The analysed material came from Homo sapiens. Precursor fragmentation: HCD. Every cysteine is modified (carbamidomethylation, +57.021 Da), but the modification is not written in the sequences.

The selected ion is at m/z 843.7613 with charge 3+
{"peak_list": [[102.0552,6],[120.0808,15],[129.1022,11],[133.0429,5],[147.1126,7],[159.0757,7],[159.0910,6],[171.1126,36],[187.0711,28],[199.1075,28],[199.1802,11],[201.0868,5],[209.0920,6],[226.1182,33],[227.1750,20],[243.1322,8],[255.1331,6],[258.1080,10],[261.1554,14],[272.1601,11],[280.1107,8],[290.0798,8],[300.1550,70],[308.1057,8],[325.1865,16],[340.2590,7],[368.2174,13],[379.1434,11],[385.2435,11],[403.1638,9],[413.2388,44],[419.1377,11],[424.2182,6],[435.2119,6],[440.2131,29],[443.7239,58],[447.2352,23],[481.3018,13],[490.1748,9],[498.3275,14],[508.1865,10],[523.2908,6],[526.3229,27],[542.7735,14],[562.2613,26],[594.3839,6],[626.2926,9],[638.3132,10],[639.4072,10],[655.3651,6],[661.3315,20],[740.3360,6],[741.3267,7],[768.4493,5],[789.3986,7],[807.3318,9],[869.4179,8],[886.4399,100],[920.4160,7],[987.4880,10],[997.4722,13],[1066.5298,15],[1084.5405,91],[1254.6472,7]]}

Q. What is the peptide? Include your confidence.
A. GEILLLECFAEGLPTPQVDWNK - 0.99

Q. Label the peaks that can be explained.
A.
102.0552  imm. E
120.0808  imm. F
129.1022  y_1-H2O
133.0429  imm. C(cam)
147.1126  y_1
159.0757  a_2
159.0910  imm. W
171.1126  GL internal
187.0711  b_2
199.1075  PT internal
199.1802  IL-CO internal
201.0868  AE internal
226.1182  PQ internal
227.1750  IL internal
243.1322  EI internal
258.1080  AEG internal
261.1554  y_2
272.1601  a_3
280.1107  CF-CO internal
290.0798  EC internal
300.1550  b_3
308.1057  CF internal
325.1865  PQV internal
340.2590  ILL internal
379.1434  CFA internal
385.2435  a_4
403.1638  LEC internal
413.2388  b_4
424.2182  PTPQ internal
435.2119  y_7-NH3++
440.2131  PQVD internal
443.7239  y_7++
447.2352  y_3
498.3275  a_5
508.1865  ECFA internal
523.2908  PTPQV internal
526.3229  b_5
542.7735  y_9++
562.2613  y_4
626.2926  PQVDW internal
638.3132  PTPQVD internal
639.4072  b_6
661.3315  y_5
740.3360  PQVDWN internal
768.4493  b_7
869.4179  y_7-NH3
886.4399  y_7
987.4880  y_8
1066.5298  y_9-H2O
1084.5405  y_9
1254.6472  y_11